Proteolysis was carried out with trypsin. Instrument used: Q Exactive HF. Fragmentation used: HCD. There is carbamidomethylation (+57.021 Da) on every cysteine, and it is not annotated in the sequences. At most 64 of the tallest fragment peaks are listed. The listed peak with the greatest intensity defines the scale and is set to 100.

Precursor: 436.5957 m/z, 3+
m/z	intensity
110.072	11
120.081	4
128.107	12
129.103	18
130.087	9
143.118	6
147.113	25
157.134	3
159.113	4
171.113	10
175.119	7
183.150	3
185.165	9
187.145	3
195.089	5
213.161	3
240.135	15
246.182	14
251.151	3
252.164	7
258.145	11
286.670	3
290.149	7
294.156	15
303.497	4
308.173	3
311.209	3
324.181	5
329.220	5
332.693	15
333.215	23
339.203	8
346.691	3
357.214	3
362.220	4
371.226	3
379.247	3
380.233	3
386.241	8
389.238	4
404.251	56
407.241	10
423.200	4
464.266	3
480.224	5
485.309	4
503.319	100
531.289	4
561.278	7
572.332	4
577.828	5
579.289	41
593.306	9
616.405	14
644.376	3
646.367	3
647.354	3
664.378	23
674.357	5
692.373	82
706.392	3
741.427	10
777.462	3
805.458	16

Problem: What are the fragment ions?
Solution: immonium H = 110.072, a2 = 129.103, y1-NH3 = 130.087, int(IG-CO) = 143.118, y1 = 147.113, int(IG) = 171.113, int(IV-CO) = 185.165, int(GH) = 195.089, int(IV) = 213.161, int(VAS-H2O) = 240.135, y2 = 246.182, int(HI) = 251.151, y5²⁺ = 252.164, int(VAS) = 258.145, b6²⁺ = 290.149, b3 = 294.156, int(GHI) = 308.173, y3 = 333.215, b7²⁺ = 346.691, int(VASV) = 357.214, a4 = 379.247, y4-H2O = 386.241, y4 = 404.251, b4 = 407.241, int(HIGD) = 423.200, b5 = 464.266, y5-H2O = 485.309, y5 = 503.319, b6-H2O = 561.278, b12-H2O²⁺ = 572.332, b6 = 579.289, y6 = 616.405, a7 = 664.378, b7-H2O = 674.357, b7 = 692.373, a8 = 777.462, b8 = 805.458

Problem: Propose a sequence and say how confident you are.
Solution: VGHIGDLIVASVK - 99%